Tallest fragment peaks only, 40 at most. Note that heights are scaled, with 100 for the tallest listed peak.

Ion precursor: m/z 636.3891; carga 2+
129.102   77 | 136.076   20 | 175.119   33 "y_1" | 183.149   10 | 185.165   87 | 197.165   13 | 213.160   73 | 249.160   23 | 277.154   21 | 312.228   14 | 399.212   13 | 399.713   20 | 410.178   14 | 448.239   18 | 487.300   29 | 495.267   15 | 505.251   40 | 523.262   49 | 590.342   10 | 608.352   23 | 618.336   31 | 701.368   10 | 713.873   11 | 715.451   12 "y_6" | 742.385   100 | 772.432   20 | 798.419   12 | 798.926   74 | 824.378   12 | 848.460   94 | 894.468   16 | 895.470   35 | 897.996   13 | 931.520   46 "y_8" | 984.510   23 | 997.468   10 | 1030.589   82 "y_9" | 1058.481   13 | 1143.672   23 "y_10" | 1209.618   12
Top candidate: KIVSEILNSIR (prob. 99%)
Mods: none
Calculated monoisotopic mass: 1270.7609 Da
Precursor error: +2.2 ppm
Backbone bonds with an ion: 5 of 10
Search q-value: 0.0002
Measured neutral mass: 1270.764 Da
Probable second peptide in the scan: IVVIGATNRPDAVDQALR (3+, m/z 636.69): b_2 213.160, b_3 312.228, y_4 487.300, y_7 772.432, y_9 984.510

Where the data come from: The sample: organism: Metallosphaera javensis; material: whole cells; treatment: none (host monoculture). The enzyme used for digestion was trypsin. These are HCD spectra acquired on Orbitrap Exploris 480.